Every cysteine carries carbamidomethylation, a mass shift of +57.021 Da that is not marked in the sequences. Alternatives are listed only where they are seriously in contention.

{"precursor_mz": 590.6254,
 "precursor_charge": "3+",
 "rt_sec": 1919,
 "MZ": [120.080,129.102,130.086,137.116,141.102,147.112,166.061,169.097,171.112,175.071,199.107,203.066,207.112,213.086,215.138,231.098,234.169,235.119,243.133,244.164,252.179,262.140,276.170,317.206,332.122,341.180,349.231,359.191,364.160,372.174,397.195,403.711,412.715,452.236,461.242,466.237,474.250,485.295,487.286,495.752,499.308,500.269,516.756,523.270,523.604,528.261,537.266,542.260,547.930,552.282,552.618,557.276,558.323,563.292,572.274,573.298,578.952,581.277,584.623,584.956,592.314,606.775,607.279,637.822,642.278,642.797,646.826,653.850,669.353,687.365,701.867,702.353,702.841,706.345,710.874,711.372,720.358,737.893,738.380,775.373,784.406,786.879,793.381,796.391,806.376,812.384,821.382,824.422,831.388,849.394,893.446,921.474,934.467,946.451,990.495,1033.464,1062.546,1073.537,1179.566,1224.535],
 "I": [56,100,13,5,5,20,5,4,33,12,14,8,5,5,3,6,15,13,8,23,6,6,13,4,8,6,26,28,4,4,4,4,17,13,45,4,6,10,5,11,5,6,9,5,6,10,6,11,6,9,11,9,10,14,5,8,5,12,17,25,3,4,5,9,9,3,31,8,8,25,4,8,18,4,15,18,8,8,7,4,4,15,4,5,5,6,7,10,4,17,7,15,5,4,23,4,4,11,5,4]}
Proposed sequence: DSFKIEEPHEAKPDK
Estimated confidence: very strong
Also possible: none
Formula: C78H120N20O27
Precursor error: -5.0 ppm
Matched intensity: 65%
Backbone bonds with an ion: 14 of 14
Protein: Microtubule-associated protein 2 (MAP2, P11137)
Protein positions: 364-378
Protein's organism: Homo sapiens
Observed mass: 1768.854 Da
Order not fixed by the main ion series: none
What each peak is: y1 (147.112), y2 (262.140), y3 (359.191), y4 (487.286), y5 (558.323), y6 (687.365), y7 (824.422), y7(2+) (412.715), y8 (921.474), y8(2+) (461.242), y10 (1179.566), y11(2+) (646.826), y12(2+) (710.874), y12(3+) (474.250), y13(2+) (784.406), y14(3+) (552.282), b2 (203.066), b6 (720.358), b7 (849.394), b8 (946.451), b9(2+) (542.260), b10(2+) (606.775), b12(2+) (706.345), b14(2+) (812.384), y1-H2O (129.102), y1-NH3 (130.086), y3-H2O (341.180), y6-H2O (669.353), y7-H2O(2+) (403.711), y8-H2O(2+) (452.236), y9-H2O(2+) (516.756), y10-H2O(2+) (581.277), y11-H2O(2+) (637.822), y12-H2O(2+) (701.867), b3-H2O (332.122), b5-H2O (573.298), b7-H2O (831.388), a2 (175.071), precursor-H2O(3+) (584.623), precursor-NH3(3+) (584.956), int. PD (213.086), int. IE-CO (215.138), int. PH (235.119), int. IE (243.133), int. FK (276.170), int. EPH (364.160), int. IEE (372.174), int. HEAK (466.237), int. KIEE (500.269), int. PHEAK (563.292), imm(F) (120.080), y14(3+) M+1 (552.618), b10(2+) M+1 (607.279), y12(2+) M+1 (711.372)

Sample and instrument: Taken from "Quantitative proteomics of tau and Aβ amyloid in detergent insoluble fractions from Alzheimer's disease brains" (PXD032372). The sample was obtained from Homo sapiens. Experimental condition: material: frontal cortex; clinical group: Alzheimer's disease. The enzyme used for digestion was trypsin. The instrument in this experiment was Orbitrap Eclipse; ions were fragmented by HCD.